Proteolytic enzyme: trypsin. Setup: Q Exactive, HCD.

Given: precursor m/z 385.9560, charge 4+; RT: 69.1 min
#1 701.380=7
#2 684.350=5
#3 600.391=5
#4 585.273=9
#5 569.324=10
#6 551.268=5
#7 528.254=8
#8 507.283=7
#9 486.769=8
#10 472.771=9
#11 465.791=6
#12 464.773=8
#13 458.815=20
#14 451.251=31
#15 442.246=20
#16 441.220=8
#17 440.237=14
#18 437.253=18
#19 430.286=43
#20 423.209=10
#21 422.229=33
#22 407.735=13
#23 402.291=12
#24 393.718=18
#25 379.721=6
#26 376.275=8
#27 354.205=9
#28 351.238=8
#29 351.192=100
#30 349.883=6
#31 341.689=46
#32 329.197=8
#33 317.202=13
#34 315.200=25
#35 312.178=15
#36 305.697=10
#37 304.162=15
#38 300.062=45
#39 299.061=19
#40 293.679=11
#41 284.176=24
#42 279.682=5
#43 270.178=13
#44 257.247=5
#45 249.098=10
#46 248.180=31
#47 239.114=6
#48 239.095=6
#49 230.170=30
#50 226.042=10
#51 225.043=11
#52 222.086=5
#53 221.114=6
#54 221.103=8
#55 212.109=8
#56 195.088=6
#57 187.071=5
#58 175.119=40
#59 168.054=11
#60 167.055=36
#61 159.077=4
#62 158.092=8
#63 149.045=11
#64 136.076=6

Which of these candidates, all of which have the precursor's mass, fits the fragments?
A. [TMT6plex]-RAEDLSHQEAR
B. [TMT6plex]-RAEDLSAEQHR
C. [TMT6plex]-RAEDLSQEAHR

Best fit: B

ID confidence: high
Ion assignments: 158.092 y(1)-NH3 | 175.119 y(1) | 212.109 y(3)-NH3^2 | 230.170 tag ion | 293.679 b(3)^2 | 312.178 y(2) | 351.192 b(4)^2 | 407.735 b(5)^2 | 422.229 y(3)-H2O | 423.209 y(3)-NH3 | 440.237 y(3) | 442.246 b(6)-H2O^2 | 451.251 b(6)^2 | 486.769 b(7)^2 | 551.268 y(4)-H2O | 569.324 b(3)-NH3 | 684.350 b(4)-NH3 | 701.380 b(4)